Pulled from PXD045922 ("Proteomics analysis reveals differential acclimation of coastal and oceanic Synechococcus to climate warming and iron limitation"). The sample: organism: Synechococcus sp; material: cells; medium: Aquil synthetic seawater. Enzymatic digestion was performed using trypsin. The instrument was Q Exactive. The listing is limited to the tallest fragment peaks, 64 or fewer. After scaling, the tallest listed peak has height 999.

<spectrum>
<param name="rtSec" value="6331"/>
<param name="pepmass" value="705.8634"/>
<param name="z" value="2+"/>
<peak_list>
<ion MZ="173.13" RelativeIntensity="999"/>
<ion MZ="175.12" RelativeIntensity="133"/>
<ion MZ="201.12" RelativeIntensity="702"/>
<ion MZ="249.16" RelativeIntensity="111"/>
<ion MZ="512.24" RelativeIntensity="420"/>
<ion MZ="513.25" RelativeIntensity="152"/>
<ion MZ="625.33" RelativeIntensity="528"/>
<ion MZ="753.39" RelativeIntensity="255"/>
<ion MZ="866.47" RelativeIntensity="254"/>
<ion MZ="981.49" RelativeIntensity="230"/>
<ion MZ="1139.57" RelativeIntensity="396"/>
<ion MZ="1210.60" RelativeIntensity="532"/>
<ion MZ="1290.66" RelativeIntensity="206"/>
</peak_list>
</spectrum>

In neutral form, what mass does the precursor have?
1409.712 Da = 2 × (m/z − 1.00728).

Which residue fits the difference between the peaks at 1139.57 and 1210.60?
Peak-to-peak difference 71.03; matches alanine (A), residue mass 71.04.

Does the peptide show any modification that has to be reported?
No modification to report.

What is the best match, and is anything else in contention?
SLAGTDLQISSYR
Confidence in the match: high, 99%

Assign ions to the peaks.
173.13 -> a2, 175.12 -> y1, 201.12 -> b2, 512.24 -> y4, 625.33 -> y5, 753.39 -> y6, 866.47 -> y7, 981.49 -> y8, 1139.57 -> y10, 1210.60 -> y11

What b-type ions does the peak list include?
b2.